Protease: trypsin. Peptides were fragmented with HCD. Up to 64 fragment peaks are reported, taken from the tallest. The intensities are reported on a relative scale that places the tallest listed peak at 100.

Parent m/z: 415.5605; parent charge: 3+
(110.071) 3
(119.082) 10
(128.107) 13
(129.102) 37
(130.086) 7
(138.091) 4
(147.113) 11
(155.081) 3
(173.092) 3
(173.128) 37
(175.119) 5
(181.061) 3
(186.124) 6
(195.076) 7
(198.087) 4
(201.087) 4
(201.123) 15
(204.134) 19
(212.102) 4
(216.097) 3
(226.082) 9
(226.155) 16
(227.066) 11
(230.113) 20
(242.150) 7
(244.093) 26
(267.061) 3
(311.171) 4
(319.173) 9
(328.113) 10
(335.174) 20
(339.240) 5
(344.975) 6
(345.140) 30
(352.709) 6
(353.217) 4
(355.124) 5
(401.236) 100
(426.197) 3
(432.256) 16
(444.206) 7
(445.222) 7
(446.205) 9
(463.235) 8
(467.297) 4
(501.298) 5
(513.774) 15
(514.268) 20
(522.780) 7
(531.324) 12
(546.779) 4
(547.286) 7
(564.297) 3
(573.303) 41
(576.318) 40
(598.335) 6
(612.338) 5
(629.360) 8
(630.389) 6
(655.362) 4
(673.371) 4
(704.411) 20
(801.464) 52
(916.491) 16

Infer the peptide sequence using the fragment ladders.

In neutral form, the 3+ precursor at m/z 415.5605 has a mass of 1243.660 Da.

With water plus a proton (19.018) as the starting point, the y ladder from the C-terminus reads:
y1 147.113: +128.095 = K
y2 204.134: +57.021 = G
y3 335.174: +131.040 = M
y4 463.235: +128.061 = Q
y5 576.318: +113.083 = L/I
y6 704.411: +128.093 = K
y7 801.464: +97.053 = P
y8 916.491: +115.027 = D
Remaining mass between the last y ion and MH+: 328.18 = a stretch that the mass alone does not identify

b ions read from the N-terminal end; the starting point is a proton (1.007):
b2 201.123: +200.116 = perhaps L/I + S, or T + V (order unknown)
b4 444.206: +243.083 = perhaps D + Q, or E + N, or G + W (order unknown)

Between the cleavages of b 201.123 and y 916.491, by the precursor mass: 128.06 = Q

So far the sequence reads <gap 200.116>QDPKLQMGK, with masses in place of the unread parts. Any L could be I.

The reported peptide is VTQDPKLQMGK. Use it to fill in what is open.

200.116 Da is VT, whose residues add up to 200.116.
Its calculated mass is 1243.659 Da, and the precursor gives 1243.660.

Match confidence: very high, 99%
Peak labels: [(129.102, "y1-H2O"), (130.086, "y1-NH3"), (147.113, "y1"), (173.128, "a2"), (186.124, "y2-H2O"), (201.123, "b2"), (204.134, "y2"), (212.102, "TQ-H2O internal"), (216.097, "QD-CO internal"), (226.155, "PK internal"), (230.113, "TQ internal"), (242.150, "LQ internal"), (244.093, "QD internal"), (311.171, "b3-H2O"), (335.174, "y3"), (339.240, "PKL internal"), (345.140, "TQD internal"), (352.709, "y6(2+)"), (401.236, "y7(2+)"), (426.197, "b4-H2O"), (444.206, "b4"), (445.222, "y4-H2O"), (446.205, "y4-NH3"), (463.235, "y4"), (467.297, "PKLQ internal"), (513.774, "y9-H2O(2+)"), (514.268, "y9-NH3(2+)"), (522.780, "y9(2+)"), (564.297, "y10-H2O(2+)"), (573.303, "y10(2+)"), (576.318, "y5"), (598.335, "PKLQM internal"), (655.362, "PKLQMG internal"), (704.411, "y6"), (801.464, "y7"), (916.491, "y8")]